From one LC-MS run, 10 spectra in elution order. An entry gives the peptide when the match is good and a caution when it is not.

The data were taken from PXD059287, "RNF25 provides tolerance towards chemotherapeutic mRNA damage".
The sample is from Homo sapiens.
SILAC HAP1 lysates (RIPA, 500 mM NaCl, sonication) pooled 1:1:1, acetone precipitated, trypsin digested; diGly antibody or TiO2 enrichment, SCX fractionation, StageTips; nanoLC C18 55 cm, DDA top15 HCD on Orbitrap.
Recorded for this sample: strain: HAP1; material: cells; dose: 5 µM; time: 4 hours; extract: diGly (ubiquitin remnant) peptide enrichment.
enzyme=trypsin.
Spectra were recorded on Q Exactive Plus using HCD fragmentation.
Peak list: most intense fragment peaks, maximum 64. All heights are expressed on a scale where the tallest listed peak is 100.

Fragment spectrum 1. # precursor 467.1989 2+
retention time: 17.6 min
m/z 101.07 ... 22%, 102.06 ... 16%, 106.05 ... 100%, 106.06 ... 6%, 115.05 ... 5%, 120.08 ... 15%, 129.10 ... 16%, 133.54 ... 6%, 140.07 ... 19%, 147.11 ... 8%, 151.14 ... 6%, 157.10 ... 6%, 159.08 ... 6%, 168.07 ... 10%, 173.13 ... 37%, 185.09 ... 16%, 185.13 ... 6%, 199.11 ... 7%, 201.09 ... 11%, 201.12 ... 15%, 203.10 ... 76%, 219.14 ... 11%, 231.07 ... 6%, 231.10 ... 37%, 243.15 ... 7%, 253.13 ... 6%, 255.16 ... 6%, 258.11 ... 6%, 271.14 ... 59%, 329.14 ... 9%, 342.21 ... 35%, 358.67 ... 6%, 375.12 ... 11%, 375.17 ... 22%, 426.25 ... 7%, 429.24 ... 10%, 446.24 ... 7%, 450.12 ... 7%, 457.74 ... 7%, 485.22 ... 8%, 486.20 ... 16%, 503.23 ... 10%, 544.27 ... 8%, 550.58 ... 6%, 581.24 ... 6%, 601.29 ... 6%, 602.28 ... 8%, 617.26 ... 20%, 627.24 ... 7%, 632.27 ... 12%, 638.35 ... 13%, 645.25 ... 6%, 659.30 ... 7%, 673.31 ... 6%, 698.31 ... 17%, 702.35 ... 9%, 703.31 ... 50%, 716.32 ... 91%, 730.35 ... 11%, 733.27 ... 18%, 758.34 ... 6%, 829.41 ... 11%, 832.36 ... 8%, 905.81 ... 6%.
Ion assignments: 101.07 Q immonium, 102.06 E immonium, 129.10 y1-H2O, 147.11 y1, 203.10 a2, 231.10 b2, 375.17 y2, 485.22 y3-H2O, 486.20 y3-NH3, 503.23 y3, 632.27 y4, 703.31 y5, 832.36 y6
Assignment: TEAEQC[+125.0477]K (confidence 90%)
Protein's organism: Homo sapiens

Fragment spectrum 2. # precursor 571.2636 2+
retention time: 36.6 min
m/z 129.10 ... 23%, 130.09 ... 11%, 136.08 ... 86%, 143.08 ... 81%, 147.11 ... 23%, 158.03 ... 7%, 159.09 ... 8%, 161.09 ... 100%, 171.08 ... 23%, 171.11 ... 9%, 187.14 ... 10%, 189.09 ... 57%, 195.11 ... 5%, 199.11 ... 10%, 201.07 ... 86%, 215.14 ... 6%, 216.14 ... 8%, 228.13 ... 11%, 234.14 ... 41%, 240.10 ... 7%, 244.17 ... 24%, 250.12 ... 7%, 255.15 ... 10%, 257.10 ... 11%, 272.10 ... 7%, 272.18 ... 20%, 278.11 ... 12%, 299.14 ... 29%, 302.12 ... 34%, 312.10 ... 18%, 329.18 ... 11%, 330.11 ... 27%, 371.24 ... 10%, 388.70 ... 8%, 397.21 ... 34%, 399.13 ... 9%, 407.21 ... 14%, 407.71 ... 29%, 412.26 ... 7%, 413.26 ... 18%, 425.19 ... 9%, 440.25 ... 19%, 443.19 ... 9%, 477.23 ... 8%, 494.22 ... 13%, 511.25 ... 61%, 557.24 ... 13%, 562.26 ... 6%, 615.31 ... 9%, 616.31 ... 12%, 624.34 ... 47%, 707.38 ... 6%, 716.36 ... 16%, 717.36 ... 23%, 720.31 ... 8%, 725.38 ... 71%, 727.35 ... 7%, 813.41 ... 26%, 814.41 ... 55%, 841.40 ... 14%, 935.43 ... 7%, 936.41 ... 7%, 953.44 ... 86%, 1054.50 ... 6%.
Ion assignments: 129.10 y1-H2O, 130.09 y1-NH3, 136.08 Y immonium, 147.11 y1, 161.09 a2, 171.08 b2-H2O, 187.14 int. TI-CO, 189.09 b2, 215.14 int. TI, 216.14 y2-H2O, 228.13 int. IN, 234.14 y2, 250.12 int. NY-CO, 278.11 int. NY, 302.12 int. TC[+125.0477]-CO, 312.10 int. TC[+125.0477]-H2O, 329.18 int. TIN, 330.11 int. TC[+125.0477], 397.21 y3, 399.13 b3-H2O, 477.23 y7++, 494.22 y4-NH3, 511.25 y4, 557.24 int. C[+125.0477]TIN, 562.26 precursor-H2O++, 624.34 y5, 707.38 y6-H2O, 725.38 y6, 935.43 y7-H2O, 936.41 y7-NH3, 953.44 y7
Assignment: STC[+125.0477]TINYSK (confidence 90%)
Protein's organism: Homo sapiens

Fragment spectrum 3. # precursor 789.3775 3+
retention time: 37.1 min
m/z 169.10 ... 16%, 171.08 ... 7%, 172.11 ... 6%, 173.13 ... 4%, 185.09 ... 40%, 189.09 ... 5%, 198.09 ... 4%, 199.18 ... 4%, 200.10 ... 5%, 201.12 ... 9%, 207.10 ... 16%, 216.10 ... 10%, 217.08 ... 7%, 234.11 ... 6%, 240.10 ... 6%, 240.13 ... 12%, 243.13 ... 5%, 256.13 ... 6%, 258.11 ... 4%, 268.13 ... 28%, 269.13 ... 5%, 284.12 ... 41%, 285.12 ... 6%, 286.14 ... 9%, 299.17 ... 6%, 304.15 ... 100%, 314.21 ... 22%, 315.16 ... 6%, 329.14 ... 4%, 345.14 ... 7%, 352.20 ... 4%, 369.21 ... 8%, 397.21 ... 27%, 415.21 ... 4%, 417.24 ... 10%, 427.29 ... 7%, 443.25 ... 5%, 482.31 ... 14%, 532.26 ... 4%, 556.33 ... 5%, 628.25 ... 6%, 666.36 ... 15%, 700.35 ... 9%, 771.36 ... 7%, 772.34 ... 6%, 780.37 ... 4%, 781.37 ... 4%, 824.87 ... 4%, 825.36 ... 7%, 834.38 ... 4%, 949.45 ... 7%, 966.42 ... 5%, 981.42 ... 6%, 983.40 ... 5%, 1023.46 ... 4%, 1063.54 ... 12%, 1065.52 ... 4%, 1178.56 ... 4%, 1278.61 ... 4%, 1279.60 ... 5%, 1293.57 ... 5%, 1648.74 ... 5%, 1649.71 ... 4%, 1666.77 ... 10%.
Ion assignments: 169.10 b2, 189.09 y2-H2O, 207.10 y2, 240.13 b3, 256.13 int. APS, 284.12 int. PGE, 286.14 y3-H2O, 304.15 y3, 345.14 int. ESQ, 397.21 int. PGEL, 417.24 y4, 666.36 b6, 700.35 y7, 824.87 b16-H2O++, 1666.77 b16
Assignment: APAPSK(+114.04)PGESQESQGTPGELPST (confidence 90%)
Mass error: +3.1 ppm
Share of listed intensity explained: 45%
Protein's organism: Homo sapiens
Stretches of unproven order: A1-P2, P4-K6, P7-T16, P17-E19, S22-T23

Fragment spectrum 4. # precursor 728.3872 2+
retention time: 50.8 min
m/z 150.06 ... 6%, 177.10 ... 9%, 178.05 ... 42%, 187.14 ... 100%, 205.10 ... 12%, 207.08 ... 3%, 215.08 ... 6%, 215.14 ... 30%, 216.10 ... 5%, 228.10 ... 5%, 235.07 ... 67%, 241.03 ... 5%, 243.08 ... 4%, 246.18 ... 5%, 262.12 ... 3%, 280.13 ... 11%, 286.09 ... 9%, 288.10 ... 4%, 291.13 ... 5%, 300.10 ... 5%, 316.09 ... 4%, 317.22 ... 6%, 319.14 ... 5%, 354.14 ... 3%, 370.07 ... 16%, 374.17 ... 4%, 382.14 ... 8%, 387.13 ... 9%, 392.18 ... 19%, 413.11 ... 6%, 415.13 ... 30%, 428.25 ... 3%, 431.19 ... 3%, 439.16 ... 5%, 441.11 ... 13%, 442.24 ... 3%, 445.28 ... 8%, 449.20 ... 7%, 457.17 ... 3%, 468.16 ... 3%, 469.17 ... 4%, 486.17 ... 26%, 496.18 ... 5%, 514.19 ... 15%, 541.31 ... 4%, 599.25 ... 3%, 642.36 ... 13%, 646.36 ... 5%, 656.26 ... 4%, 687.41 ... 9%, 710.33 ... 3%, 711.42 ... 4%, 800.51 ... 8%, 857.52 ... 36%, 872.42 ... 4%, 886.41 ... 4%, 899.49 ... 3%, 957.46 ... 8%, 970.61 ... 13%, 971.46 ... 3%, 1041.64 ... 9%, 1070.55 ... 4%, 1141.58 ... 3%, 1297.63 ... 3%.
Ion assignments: 246.18 y2, 286.09 b2, 317.22 y3, 387.13 a3, 415.13 b3, 428.25 y4-NH3, 442.24 int. K[+114.0429]QA, 445.28 y4, 468.16 b4-H2O, 486.17 b4, 541.31 int. GLK[+114.0429]Q, 599.25 b5, 687.41 y5, 800.51 y6, 857.52 y7, 970.61 y8, 1041.64 y9
Assignment: C[+125.0477]GEALGLK[+114.0429]QAVK (confidence 90%)
Protein's organism: Homo sapiens

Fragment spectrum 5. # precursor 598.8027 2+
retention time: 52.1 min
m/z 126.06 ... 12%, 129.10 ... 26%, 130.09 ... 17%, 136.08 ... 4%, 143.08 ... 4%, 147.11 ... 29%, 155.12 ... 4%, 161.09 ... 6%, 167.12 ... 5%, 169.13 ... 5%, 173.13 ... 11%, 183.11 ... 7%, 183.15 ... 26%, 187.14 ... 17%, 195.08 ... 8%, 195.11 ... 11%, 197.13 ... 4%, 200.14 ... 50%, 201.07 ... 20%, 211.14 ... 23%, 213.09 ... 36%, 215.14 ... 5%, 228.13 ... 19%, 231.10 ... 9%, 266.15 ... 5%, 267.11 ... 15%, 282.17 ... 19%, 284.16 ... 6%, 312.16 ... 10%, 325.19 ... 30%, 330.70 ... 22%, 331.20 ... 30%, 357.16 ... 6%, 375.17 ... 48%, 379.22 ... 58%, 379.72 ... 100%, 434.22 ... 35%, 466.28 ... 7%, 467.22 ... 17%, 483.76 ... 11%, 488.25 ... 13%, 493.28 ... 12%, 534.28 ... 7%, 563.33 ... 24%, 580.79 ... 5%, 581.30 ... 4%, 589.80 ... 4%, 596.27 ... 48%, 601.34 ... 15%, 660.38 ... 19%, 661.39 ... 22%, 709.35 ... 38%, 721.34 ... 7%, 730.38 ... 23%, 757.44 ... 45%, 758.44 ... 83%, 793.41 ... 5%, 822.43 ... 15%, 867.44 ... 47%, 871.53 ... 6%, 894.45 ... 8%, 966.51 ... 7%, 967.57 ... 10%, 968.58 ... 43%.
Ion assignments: 129.10 y1-H2O, 130.09 y1-NH3, 147.11 y1, 213.09 b2-H2O, 231.10 b2, 312.16 b3-H2O, 357.16 y2-H2O, 375.17 y2, 434.22 y6++, 483.76 y7++, 488.25 y3, 493.28 int. HEIL, 534.28 y8++, 589.80 precursor-H2O++, 596.27 b5, 601.34 y4, 709.35 b6, 730.38 y5, 822.43 b7, 867.44 y6, 966.51 y7
Assignment: [+42.0106]-STVHEILC[+125.0477]K (confidence 90%)
Looks chimeric with: NLPLPPPPPPR, charge 2, m/z 597.85; its peaks: 228.13 b2, 325.19 b3, 466.28 y4, 563.33 y5, 660.38 y6, 757.44 y7, 967.57 y9

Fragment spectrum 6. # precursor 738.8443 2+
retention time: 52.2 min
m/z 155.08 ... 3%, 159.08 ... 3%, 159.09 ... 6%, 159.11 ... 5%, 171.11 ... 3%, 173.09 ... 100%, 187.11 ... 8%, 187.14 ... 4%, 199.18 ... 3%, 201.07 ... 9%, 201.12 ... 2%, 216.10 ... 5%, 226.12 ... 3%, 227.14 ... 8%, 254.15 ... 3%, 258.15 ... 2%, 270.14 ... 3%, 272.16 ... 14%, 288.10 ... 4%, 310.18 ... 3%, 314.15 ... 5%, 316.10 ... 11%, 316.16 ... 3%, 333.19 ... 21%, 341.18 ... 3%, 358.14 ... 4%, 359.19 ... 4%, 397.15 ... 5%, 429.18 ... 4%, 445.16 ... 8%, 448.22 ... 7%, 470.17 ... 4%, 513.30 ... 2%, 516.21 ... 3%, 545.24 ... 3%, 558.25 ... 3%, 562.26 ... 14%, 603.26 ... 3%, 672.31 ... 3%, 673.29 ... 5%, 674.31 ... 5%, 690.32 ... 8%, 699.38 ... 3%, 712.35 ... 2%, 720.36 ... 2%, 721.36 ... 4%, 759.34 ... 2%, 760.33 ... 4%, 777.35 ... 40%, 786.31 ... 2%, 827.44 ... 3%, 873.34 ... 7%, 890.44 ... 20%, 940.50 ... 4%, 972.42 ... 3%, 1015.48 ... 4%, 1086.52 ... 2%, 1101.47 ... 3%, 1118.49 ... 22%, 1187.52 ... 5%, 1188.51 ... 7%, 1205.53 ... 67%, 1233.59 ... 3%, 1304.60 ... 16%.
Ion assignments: 155.08 b2-H2O, 159.09 W immonium, 159.11 int. VS-CO, 171.11 int. AV, 173.09 b2, 187.11 int. VS, 201.12 int. LS, 216.10 int. SQ, 254.15 b3-H2O, 258.15 int. AVS, 272.16 b3, 316.10 int. SC[+125.0477], 316.16 y2-NH3, 333.19 y2, 341.18 b4-H2O, 358.14 int. QND, 359.19 b4, 448.22 y3, 516.21 int. SC[+125.0477]LS, 545.24 y4-NH3, 562.26 y4, 672.31 y5-H2O, 673.29 y5-NH3, 690.32 y5, 759.34 y6-H2O, 760.33 y6-NH3, 777.35 y6, 890.44 y7, 1101.47 y8-NH3, 1118.49 y8, 1187.52 y9-H2O, 1188.51 y9-NH3, 1205.53 y9, 1304.60 y10
Assignment: TAVSC[+125.0477]LSQNDWK (confidence 90%)
Protein's organism: Homo sapiens

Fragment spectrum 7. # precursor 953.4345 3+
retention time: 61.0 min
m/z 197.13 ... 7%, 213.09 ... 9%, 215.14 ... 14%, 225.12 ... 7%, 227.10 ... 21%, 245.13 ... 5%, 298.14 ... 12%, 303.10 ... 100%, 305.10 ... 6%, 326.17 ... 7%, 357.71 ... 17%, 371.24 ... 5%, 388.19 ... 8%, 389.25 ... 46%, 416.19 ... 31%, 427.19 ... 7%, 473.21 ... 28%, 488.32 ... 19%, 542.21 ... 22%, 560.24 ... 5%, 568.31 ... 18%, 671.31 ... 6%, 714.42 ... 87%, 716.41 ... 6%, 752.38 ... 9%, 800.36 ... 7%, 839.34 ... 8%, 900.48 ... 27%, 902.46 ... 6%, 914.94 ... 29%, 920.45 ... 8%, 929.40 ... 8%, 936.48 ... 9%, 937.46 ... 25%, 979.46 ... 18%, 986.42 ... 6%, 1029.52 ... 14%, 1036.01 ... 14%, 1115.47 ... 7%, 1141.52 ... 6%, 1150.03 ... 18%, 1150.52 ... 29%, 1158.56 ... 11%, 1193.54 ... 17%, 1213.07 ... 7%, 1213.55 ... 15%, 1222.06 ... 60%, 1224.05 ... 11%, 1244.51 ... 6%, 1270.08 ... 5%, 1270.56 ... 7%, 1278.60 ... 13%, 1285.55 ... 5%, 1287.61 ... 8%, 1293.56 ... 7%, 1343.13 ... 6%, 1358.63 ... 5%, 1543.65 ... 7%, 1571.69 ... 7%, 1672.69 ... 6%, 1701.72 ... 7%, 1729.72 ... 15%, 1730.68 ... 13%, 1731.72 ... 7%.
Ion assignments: 227.10 int. EP, 303.10 b2, 326.17 int. PEV, 357.71 y5++, 371.24 y2-H2O, 388.19 a3, 389.25 y2, 416.19 b3, 473.21 b4, 488.32 y3, 560.24 b5, 568.31 int. PEVK[+114.0429], 671.31 y11-NH3++, 714.42 y5, 900.48 y7, 914.94 y16++, 979.46 y17++, 1029.52 y8, 1036.01 y18++, 1150.03 y19++, 1150.52 y19++ iso1, 1158.56 y9, 1193.54 y20++, 1213.55 y21-NH3++, 1222.06 y21++, 1270.08 y22-NH3++, 1278.60 y22++, 1287.61 y10, 1343.13 y23++, 1358.63 y11, 1571.69 b14
Assignment: [+42.0106]-MELGSC[+125.0477]LEGGREAAEEEGEPEVK[+114.0429]K (confidence 80%); else [+42.0106]-MELGSC[+125.0477]LEGGREAAEEEGEPEVKK[+114.0429] (confidence 10%)
Protein's organism: Homo sapiens

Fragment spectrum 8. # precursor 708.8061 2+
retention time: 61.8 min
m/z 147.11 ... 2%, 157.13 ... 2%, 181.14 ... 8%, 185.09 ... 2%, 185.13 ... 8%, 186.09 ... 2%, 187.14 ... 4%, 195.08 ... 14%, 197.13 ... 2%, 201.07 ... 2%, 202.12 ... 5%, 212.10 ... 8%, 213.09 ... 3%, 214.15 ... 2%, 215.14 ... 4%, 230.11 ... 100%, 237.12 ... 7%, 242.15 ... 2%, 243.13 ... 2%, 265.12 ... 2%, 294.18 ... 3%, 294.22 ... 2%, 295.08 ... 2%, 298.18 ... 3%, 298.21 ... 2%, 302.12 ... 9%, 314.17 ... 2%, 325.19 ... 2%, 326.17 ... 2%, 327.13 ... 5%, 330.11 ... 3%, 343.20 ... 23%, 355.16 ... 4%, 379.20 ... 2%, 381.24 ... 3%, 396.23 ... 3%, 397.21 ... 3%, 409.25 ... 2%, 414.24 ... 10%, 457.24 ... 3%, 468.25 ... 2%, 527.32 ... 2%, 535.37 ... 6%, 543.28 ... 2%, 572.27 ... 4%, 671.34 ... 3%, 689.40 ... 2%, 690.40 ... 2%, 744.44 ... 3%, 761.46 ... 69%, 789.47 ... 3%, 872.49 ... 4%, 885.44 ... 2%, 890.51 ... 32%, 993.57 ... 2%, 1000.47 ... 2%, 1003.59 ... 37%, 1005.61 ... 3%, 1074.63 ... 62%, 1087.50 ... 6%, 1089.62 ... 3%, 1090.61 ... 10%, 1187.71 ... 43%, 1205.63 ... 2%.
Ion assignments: 147.11 y1, 294.18 y2, 302.12 a2, 330.11 b2, 457.24 y3, 572.27 y4, 671.34 y5, 885.44 y7, 1000.47 y8, 1087.50 y9
Assignment: TC[+125.0477]SDDVVDYFK (confidence 90%)
Protein's organism: Homo sapiens

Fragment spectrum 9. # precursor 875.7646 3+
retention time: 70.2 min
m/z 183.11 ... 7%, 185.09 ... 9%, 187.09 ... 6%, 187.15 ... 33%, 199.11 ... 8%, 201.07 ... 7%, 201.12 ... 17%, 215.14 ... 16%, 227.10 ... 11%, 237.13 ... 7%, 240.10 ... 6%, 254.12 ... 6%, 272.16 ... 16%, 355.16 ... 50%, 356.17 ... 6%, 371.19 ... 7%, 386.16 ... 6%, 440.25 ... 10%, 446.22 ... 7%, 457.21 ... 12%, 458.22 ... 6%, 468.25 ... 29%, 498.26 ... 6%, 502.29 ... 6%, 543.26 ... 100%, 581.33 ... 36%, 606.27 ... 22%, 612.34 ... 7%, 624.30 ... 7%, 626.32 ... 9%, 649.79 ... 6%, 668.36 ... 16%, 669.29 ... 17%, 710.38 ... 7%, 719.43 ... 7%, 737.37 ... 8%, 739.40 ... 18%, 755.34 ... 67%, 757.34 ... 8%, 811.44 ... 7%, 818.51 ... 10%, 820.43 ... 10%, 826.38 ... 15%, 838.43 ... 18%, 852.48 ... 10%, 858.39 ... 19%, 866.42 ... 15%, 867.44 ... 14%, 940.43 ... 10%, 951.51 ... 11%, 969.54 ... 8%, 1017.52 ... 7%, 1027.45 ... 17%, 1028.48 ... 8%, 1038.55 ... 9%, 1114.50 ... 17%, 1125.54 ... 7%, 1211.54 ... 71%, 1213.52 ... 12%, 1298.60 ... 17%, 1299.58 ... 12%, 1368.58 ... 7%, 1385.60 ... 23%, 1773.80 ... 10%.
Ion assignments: 185.09 int. SP, 187.15 int. TL-CO, 201.12 y2-NH3, 215.14 int. TL, 272.16 b3, 355.16 int. PEQ, 457.21 int. PSSNA, 468.25 int. IPEQ, 498.26 b5, 543.26 y4, 581.33 int. PEQII, 606.27 y11++, 626.32 b6, 649.79 y12++, 668.36 int. PEQIIS, 739.40 b7, 755.34 y6, 826.38 y7, 852.48 b8, 940.43 y8, 1027.45 y9, 1211.54 y11, 1368.58 y13-NH3, 1385.60 y13, 1773.80 y17
Assignment: SAIPEQIISSTLSSPSSNAPDPC[+125.0477]AK (confidence 90%)

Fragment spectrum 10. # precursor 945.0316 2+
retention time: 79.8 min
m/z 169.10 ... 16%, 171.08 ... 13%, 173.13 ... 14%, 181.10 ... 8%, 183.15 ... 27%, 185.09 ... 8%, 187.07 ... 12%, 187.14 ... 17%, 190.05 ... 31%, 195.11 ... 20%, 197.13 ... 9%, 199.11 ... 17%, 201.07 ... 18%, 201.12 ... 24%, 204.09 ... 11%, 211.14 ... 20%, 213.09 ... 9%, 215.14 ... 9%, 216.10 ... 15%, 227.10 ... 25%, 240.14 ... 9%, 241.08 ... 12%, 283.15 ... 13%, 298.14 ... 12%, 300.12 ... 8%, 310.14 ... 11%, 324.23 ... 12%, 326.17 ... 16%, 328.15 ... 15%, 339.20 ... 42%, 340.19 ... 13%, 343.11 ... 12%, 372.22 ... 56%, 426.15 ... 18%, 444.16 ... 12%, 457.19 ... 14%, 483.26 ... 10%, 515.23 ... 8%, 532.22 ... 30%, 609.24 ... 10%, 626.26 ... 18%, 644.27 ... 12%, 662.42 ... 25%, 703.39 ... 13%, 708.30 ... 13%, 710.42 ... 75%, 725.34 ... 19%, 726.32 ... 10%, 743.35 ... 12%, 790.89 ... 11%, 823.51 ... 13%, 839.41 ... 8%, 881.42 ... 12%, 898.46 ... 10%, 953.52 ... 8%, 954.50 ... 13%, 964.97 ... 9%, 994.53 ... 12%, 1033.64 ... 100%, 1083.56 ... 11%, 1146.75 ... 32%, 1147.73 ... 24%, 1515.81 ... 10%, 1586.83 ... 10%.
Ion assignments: 173.13 a2, 201.12 b2, 324.23 int. IPI, 339.20 int. PLQ, 372.22 y3, 426.15 int. C[+125.0477]NT-H2O, 444.16 int. C[+125.0477]NT, 483.26 y4-NH3, 626.26 b5-H2O, 644.27 b5, 662.42 int. PIIPLQ, 710.42 y6, 725.34 b6-H2O, 726.32 b6-NH3, 743.35 b6, 823.51 y7, 1033.64 y9
Assignment: SLC[+125.0477]NTVIPIIPLQPQK (confidence 90%)
Protein's organism: Homo sapiens